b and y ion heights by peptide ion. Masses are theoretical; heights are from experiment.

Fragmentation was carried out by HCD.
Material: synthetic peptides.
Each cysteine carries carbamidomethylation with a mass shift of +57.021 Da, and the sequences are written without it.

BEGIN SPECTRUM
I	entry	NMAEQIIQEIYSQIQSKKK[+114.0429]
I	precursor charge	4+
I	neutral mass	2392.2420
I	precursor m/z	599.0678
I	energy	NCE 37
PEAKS
    246.091 -- 43.99 [b2]
    261.156 -- 12.00 [y1]
    317.128 -- 37.01 [b3]
    389.251 -- 40.99 [y2]
    446.170 -- 35.01 [b4]
    517.346 -- 21.00 [y3]
    530.809 -- 66.99 [y8++]
    574.229 -- 60.99 [b5]
    604.378 -- 52.00 [y4]
    612.341 -- 100.00 [y9++]
    668.883 -- 39.99 [y10++]
    687.313 -- 58.01 [b6]
    732.436 -- 50.98 [y5]
    733.404 -- 56.98 [y11++]
    797.433 -- 37.01 [y12++]
    800.397 -- 8.00 [b7]
    845.520 -- 47.00 [y6]
    853.975 -- 11.00 [y13++]
    973.579 -- 22.00 [y7]
    974.547 -- 9.00 [y15++]
    1060.611 -- 70.02 [y8]
    1223.674 -- 40.99 [y9]
    1336.758 -- 11.00 [y10]
    1465.801 -- 9.00 [y11]
END SPECTRUM

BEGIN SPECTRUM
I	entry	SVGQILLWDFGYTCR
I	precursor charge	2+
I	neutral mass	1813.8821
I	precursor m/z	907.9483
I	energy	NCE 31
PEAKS
    175.119 -- 16.00 [y1]
    187.108 -- 27.00 [b2]
    244.129 -- 4.00 [b3]
    335.150 -- 4.00 [y2]
    372.188 -- 28.00 [b4]
    436.197 -- 11.00 [y3]
    485.272 -- 17.00 [b5]
    598.356 -- 7.00 [b6]
    599.261 -- 5.00 [y4]
    656.282 -- 20.00 [y5]
    803.350 -- 60.99 [y6]
    918.377 -- 52.00 [y7]
    1104.457 -- 100.00 [y8]
    1217.541 -- 91.02 [y9]
    1330.625 -- 98.00 [y10]
    1443.709 -- 33.01 [y11]
    1571.767 -- 3.00 [y12]
    1628.789 -- 6.00 [y13]
END SPECTRUM

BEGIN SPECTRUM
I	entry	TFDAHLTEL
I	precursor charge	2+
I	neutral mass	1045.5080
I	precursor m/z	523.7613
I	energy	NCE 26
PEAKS
    132.102 -- 100.00 [y1]
    249.123 -- 23.00 [b2]
    261.145 -- 4.00 [y2]
    362.192 -- 2.00 [y3]
    364.150 -- 5.00 [b3]
    393.693 -- 4.00 [b7++]
    473.237 -- 3.00 [y8++]
    475.276 -- 1.00 [y4]
    572.246 -- 5.00 [b5]
    612.335 -- 5.00 [y5]
    683.372 -- 6.00 [y6]
    685.330 -- 11.00 [b6]
    786.378 -- 14.00 [b7]
    798.399 -- 54.98 [y7]
    945.468 -- 8.00 [y8]
END SPECTRUM

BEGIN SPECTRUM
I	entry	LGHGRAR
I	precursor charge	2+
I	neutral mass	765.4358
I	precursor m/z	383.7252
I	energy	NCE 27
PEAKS
    171.113 -- 6.33 [b2]
    175.119 -- 46.83 [y1]
    230.143 -- 5.06 [y4++]
    246.156 -- 10.13 [y2]
    296.669 -- 2.53 [b6++]
    298.672 -- 100.00 [y5++]
    308.172 -- 25.32 [b3]
    327.183 -- 93.65 [y6++]
    365.193 -- 3.80 [b4]
    459.279 -- 27.86 [y4]
    521.294 -- 12.66 [b5]
    592.331 -- 15.19 [b6]
    596.338 -- 5.06 [y5]
    653.359 -- 8.86 [y6]
END SPECTRUM

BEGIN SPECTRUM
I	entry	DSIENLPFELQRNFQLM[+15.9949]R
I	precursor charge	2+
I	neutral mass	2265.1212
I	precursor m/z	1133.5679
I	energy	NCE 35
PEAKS
    175.119 -- 100.00 [y1]
    203.066 -- 10.00 [b2]
    316.150 -- 30.00 [b3]
    445.193 -- 39.99 [b4]
    559.236 -- 39.99 [b5]
    611.330 -- 20.00 [y9++]
    672.320 -- 39.99 [b6]
    797.912 -- 10.00 [y12++]
    911.475 -- 10.00 [y14++]
    1076.054 -- 39.99 [y17++]
END SPECTRUM

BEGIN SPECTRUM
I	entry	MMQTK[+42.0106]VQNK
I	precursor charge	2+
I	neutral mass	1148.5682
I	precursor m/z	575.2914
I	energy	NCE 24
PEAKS
    147.113 -- 37.01 [y1]
    261.156 -- 31.01 [y2]
    263.088 -- 60.99 [b2]
    389.214 -- 34.01 [y3]
    391.147 -- 37.01 [b3]
    444.251 -- 71.00 [y7++]
    488.283 -- 50.00 [y4]
    492.194 -- 12.00 [b4]
    509.771 -- 46.00 [y8++]
    658.388 -- 35.01 [y5]
    662.300 -- 18.01 [b5]
    759.436 -- 96.00 [y6]
    761.368 -- 15.00 [b6]
    887.495 -- 100.00 [y7]
    1018.535 -- 21.00 [y8]
END SPECTRUM

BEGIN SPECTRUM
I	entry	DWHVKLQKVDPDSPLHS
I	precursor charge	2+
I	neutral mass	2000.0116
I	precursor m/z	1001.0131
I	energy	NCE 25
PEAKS
    243.109 -- 28.56 [y2]
    439.172 -- 42.85 [b3]
    453.246 -- 28.56 [y4]
    538.241 -- 28.56 [b4]
    540.278 -- 42.85 [y5]
    752.357 -- 100.00 [y7]
    1249.669 -- 28.56 [b10]
END SPECTRUM

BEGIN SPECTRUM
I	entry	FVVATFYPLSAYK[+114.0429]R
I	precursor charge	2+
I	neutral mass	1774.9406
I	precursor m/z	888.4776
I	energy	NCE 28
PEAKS
    175.119 -- 2.00 [y1]
    247.144 -- 22.00 [b2]
    346.213 -- 13.00 [b3]
    417.257 -- 7.00 [y2]
    474.767 -- 3.00 [y7++]
    518.297 -- 6.00 [b5]
    556.298 -- 3.00 [y8++]
    580.320 -- 3.00 [y3]
    651.357 -- 4.00 [y4]
    665.366 -- 4.00 [b6]
    715.875 -- 2.00 [y11++]
    738.389 -- 6.00 [y5]
    765.409 -- 4.00 [y12++]
    828.429 -- 3.00 [b7]
    851.473 -- 3.00 [y6]
    948.526 -- 100.00 [y7]
    1111.589 -- 45.00 [y8]
    1258.658 -- 26.00 [y9]
    1359.698 -- 22.00 [b12]
    1430.743 -- 14.00 [y11]
    1529.811 -- 5.00 [y12]
END SPECTRUM

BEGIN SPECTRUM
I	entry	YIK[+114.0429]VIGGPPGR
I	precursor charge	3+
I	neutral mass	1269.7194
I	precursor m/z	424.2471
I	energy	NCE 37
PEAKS
    175.119 -- 27.00 [y1]
    213.627 -- 16.00 [y4++]
    232.140 -- 6.00 [y2]
    277.155 -- 7.00 [b2]
    329.193 -- 75.00 [y3]
    426.246 -- 30.00 [y4]
    483.267 -- 18.01 [y5]
    519.293 -- 14.00 [b3]
    520.300 -- 4.00 [b9++]
    540.289 -- 100.00 [y6]
    618.361 -- 6.00 [b4]
    653.373 -- 25.00 [y7]
    752.441 -- 10.00 [y8]
    845.488 -- 1.00 [b7]
END SPECTRUM

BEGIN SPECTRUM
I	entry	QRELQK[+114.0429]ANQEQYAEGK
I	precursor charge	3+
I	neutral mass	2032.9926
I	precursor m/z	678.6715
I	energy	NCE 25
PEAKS
    147.113 -- 9.00 [y1]
    204.134 -- 72.02 [y2]
    285.167 -- 9.00 [b2]
    328.180 -- 8.00 [b5++]
    333.177 -- 33.01 [y3]
    404.214 -- 37.01 [y4]
    414.210 -- 6.00 [b3]
    449.249 -- 35.01 [b6++]
    476.722 -- 10.00 [y8++]
    484.767 -- 48.00 [b7++]
    527.294 -- 36.01 [b4]
    533.744 -- 20.00 [y9++]
    541.789 -- 52.00 [b8++]
    567.277 -- 46.00 [y5]
    569.262 -- 7.00 [y10++]
    605.818 -- 41.99 [b9++]
    655.352 -- 91.02 [b5]
    670.339 -- 39.99 [b10++]
    690.331 -- 42.99 [y11++]
    695.336 -- 56.98 [y6]
    734.369 -- 26.00 [b11++]
    754.360 -- 7.00 [y12++]
    815.900 -- 21.00 [b12++]
    824.378 -- 100.00 [y7]
    851.419 -- 26.00 [b13++]
    875.424 -- 4.00 [y14++]
    897.490 -- 16.00 [b6]
    915.940 -- 48.00 [b14++]
    944.451 -- 10.00 [b15++]
    952.437 -- 58.98 [y8]
    968.527 -- 25.00 [b7]
    1066.480 -- 91.99 [y9]
    1082.570 -- 11.00 [b8]
    1137.517 -- 47.00 [y10]
    1379.655 -- 5.00 [y11]
END SPECTRUM